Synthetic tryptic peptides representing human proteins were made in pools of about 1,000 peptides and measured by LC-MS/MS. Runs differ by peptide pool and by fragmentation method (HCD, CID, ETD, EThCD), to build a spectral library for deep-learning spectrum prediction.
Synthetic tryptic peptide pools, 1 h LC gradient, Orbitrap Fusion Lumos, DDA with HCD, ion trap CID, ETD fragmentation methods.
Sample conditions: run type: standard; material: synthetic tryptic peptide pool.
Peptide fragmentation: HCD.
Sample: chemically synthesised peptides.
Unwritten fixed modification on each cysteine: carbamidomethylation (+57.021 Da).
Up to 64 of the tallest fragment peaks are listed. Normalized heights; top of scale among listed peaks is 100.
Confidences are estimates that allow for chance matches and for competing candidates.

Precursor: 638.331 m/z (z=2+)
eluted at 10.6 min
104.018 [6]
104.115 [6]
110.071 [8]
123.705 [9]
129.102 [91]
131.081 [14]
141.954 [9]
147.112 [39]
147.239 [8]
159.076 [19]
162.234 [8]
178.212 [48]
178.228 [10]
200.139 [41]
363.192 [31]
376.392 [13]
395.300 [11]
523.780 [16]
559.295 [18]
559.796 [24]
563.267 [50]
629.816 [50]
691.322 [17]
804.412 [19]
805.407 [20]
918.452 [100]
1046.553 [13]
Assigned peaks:
147.112	y1
363.192	y3
563.267	y5
691.322	y6
804.412	y7
918.452	y8
1046.553	y9
523.780	y9++
559.295	y10++
159.076	b2
129.102	y1-H2O
131.081	a2
629.816	precursor-NH3++
200.139	int AK
559.796	y10++ 13C
805.407	y7 13C
Top candidate: SAAKNLQAESEK
Confidence: 99%
PTMs: none; Theoretical neutral mass: 1274.6466 Da; Intensity explained: 81%; Backbone bonds with an ion: 8 of 11; Cleavage: one end was not made by the enzyme